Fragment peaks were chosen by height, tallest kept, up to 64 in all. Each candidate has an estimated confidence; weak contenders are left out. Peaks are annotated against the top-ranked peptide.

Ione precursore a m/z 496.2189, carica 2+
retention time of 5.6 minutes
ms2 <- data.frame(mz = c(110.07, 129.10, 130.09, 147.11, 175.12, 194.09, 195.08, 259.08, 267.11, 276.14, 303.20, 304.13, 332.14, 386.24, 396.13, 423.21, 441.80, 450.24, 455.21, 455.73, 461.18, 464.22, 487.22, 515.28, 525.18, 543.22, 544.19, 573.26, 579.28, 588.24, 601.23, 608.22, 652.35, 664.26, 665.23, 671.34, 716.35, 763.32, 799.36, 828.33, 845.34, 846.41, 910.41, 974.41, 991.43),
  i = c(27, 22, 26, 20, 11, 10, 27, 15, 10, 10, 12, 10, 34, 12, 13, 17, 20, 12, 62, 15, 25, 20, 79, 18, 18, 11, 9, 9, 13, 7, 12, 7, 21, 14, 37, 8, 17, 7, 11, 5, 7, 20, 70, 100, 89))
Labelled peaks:
y1 +K: 147.11
y3 +GV: 303.20
y4 +M[+15.9949]: 450.24
y5 +E: 579.28
y6 +H: 716.35
b7: 845.34
y1-H2O: 129.10
y1-NH3: 130.09
y4-CH4SO: 386.24
y6-CH4SO: 652.35
b2-NH3: 259.08
b3-NH3: 396.13
b4-NH3: 525.18
precursor-CH4SO²⁺: 464.22
precursor-H2O²⁺: 487.22
precursor: 991.43
imm. H: 110.07
Rank 1: QM[+15.9949]HEM[+15.9949]GVK (prob. 0.99)
Mods: oxidation on M2 and oxidation on M5
Molecular formula: C39H66N12O14S2
Monoisotopic mass: 990.4263 Da
Error: -3.1 ppm
Bond coverage: 5 of 7
Measured neutral mass: 990.423 Da
Residues whose order the peaks leave open: Q1-M2, G6-V7

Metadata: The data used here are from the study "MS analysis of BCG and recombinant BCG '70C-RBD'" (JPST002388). enzyme=trypsin. Run on TripleTOF 5600.